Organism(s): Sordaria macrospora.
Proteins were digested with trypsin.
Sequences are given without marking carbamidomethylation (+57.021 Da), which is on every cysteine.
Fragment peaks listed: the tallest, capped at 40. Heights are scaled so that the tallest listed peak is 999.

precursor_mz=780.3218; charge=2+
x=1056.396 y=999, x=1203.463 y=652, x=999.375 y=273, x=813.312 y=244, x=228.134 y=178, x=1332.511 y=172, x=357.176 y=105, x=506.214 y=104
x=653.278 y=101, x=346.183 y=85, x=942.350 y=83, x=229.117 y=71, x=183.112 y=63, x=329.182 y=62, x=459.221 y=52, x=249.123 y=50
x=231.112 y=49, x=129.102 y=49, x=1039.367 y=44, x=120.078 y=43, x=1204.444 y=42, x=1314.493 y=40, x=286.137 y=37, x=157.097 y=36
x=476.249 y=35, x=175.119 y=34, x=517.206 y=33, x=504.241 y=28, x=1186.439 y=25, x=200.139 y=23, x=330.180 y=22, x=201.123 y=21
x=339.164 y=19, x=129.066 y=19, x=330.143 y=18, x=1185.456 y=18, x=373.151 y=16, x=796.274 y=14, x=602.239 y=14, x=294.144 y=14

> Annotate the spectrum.
129.066: b2 | 129.102: GV-CO internal | 157.097: GV internal | 175.119: y1 | 200.139: a3 | 201.123: VE-CO internal | 228.134: b3 | 229.117: VE internal | 286.137: GVE internal | 329.182: a4 | 339.164: b4-H2O | 346.183: y3 | 357.176: b4 | 476.249: a5 | 504.241: b5 | 506.214: y4 | 602.239: y10++ | 653.278: y5 | 813.312: y6 | 942.350: y7 | 999.375: y8 | 1039.367: y9-NH3 | 1056.396: y9 | 1185.456: y10-H2O | 1186.439: y10-NH3 | 1203.463: y10 | 1314.493: y11-H2O | 1332.511: y11

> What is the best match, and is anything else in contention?
* AGVEFGGECFCGNR, high, 99%

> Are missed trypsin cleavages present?
The peptide contains none.

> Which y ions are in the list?
y1, y3, y4, y5, y6, y7, y8, y9, y10 and y11.

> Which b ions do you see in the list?
b2, b3, b4 and b5.